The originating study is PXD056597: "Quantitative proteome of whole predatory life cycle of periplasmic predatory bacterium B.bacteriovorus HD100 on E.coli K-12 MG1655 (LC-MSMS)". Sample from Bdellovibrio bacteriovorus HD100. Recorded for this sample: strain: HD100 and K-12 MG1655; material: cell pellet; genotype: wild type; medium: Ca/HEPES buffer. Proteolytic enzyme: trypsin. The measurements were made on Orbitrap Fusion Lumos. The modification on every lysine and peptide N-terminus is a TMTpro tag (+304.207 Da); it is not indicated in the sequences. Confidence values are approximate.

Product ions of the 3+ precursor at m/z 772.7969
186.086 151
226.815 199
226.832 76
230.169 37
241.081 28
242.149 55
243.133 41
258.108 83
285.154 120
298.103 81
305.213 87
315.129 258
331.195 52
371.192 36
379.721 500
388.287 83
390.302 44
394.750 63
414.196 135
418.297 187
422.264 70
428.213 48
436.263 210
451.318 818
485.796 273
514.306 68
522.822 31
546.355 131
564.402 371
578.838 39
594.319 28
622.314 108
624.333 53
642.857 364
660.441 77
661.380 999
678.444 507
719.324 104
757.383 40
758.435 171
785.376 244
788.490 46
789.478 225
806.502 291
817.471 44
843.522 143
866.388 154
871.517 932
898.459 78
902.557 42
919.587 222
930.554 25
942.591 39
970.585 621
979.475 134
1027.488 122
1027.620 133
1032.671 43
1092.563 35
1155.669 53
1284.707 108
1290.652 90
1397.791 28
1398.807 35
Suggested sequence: IQDPIVGQEILQNLK 50%; IQDPLVGQELLQNLK 50%
The sequence fits with Ile and with Leu.
Assignments, taking the likeliest candidate:
186.086 151 internal GQ
226.815 199 ?
226.832 76 ?
230.169 37 ?
241.081 28 ?
242.149 55 internal LQ
243.133 41 internal EI
258.108 83 internal QE
285.154 120 internal VGQ
298.103 81 ?
305.213 87 whole tag
315.129 258 internal GQE
331.195 52 ?
371.192 36 internal QEI
379.721 500 ?
388.287 83 ?
390.302 44 a1+
394.750 63 ?
414.196 135 internal VGQE
418.297 187 b1+
422.264 70 ?
428.213 48 internal GQEI
436.263 210 ?
451.318 818 y1+
485.796 273 ?
514.306 68 ?
522.822 31 ?
546.355 131 b2+
564.402 371 y2+
578.838 39 ?
594.319 28 ?
622.314 108 ?
624.333 53 internal PIVGQE
642.857 364 ?
660.441 77 ?
661.380 999 b3+
678.444 507 y3+
719.324 104 ?
757.383 40 ?
758.435 171 b4+
785.376 244 ?
788.490 46 y4-H2O+
789.478 225 y4-NH3+
806.502 291 y4+
817.471 44 ?
843.522 143 a5+
866.388 154 ?
871.517 932 b5+
898.459 78 ?
902.557 42 y5-NH3+
919.587 222 y5+
930.554 25 ?
942.591 39 a6+
970.585 621 b6+
979.475 134 ?
1027.488 122 ?
1027.620 133 ?
1032.671 43 y6+
1092.563 35 ?
1155.669 53 b8+
1284.707 108 b9+
1290.652 90 ?
1397.791 28 b10+
1398.807 35 ?